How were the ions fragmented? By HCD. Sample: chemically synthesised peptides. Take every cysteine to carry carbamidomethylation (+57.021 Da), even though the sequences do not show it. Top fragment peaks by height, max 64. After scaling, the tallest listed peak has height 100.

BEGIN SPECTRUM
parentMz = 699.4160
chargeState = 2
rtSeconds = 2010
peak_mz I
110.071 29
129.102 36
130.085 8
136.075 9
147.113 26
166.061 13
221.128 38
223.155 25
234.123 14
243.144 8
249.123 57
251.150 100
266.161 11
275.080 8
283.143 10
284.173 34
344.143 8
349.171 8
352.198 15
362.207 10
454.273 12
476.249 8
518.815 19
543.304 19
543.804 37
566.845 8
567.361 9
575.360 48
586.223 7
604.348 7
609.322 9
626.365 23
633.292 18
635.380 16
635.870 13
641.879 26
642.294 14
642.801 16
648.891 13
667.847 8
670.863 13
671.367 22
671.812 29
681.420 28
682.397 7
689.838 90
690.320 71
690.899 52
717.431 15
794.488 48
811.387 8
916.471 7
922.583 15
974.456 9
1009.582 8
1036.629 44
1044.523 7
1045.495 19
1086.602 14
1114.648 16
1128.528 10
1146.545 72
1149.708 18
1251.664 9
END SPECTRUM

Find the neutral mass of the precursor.
Taking the proton mass 1.00728 off the m/z and then multiplying by 2 gives 1396.817 Da.

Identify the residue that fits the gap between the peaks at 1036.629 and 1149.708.
Delta = 113.079; match: leucine or isoleucine (L/I) (residue mass 113.084).

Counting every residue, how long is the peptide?
Residues: 12.

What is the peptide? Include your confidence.
TFINKLNLGIHK (confident, 99%)

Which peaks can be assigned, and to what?
| m/z | ion |
|---|---|
| 110.071 | immonium H |
| 129.102 | y1-H2O |
| 130.085 | y1-NH3 |
| 147.113 | y1 |
| 221.128 | a2 |
| 249.123 | b2 |
| 266.161 | y2-H2O |
| 284.173 | y2 |
| 362.207 | b3 |
| 454.273 | y4 |
| 476.249 | b4 |
| 518.815 | y9 2+ |
| 566.845 | y10-NH3 2+ |
| 567.361 | y5 |
| 575.360 | y10 2+ |
| 604.348 | b5 |
| 626.365 | b11 2+ |
| 648.891 | y11 2+ |
| 690.899 | parent-NH3 2+ |
| 717.431 | b6 |
| 794.488 | y7 |
| 922.583 | y8 |
| 1036.629 | y9 |
| 1114.648 | b10 |
| 1149.708 | y10 |

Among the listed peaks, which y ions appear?
y1, y2, y4, y5, y7, y8, y9, y10 and y11.